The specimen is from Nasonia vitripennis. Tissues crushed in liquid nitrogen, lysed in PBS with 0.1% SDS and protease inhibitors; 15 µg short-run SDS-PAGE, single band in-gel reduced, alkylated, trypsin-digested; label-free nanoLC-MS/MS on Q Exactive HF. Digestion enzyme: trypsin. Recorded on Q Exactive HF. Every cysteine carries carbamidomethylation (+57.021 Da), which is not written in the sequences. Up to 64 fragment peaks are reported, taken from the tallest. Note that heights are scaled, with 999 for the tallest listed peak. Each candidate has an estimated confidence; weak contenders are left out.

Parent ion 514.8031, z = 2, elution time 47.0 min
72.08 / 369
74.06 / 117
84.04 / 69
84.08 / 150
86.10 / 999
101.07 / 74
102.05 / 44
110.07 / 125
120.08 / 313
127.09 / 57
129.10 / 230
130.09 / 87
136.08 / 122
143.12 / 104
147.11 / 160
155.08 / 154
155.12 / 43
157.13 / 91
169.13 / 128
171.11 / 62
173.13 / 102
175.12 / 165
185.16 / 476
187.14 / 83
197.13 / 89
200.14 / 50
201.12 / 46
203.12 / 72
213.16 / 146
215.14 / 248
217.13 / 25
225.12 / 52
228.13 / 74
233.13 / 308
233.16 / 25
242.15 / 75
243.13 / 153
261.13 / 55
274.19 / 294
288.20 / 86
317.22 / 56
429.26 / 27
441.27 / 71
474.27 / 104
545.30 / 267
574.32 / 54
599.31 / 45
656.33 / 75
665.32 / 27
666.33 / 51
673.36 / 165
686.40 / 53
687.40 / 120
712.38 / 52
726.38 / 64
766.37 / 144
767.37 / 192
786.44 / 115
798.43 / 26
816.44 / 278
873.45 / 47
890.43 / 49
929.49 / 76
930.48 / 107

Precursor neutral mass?
1027.592 Da, found by subtracting 1.00728 from the m/z and multiplying the difference by 2.

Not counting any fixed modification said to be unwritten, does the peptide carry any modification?
No, nothing to report.

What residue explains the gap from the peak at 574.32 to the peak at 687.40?
Here the gap is 113.08, a match for leucine or isoleucine (L/I) with its residue mass of 113.08.

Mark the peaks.
72.08 = immonium V, 84.04 = immonium E-18, 84.08 = immonium K-17, 86.10 = immonium L/I, 101.07 = immonium Q, 102.05 = immonium E, 129.10 = y1-18, 130.09 = y1-17, 147.11 = y1, 185.16 = a2, 213.16 = b2, 317.22 = y3, 574.32 = y5, 687.40 = y6, 712.38 = b6, 798.43 = y7-18, 816.44 = y7

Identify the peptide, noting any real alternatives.
VLELQEGIK
Estimated confidence: firm
Probably co-isolated: ELLQAGELR [z=2] - 175.12 = y1, 243.13 = b2, 288.20 = y2, 474.27 = y4, 545.30 = y5, 673.36 = y6, 786.44 = y7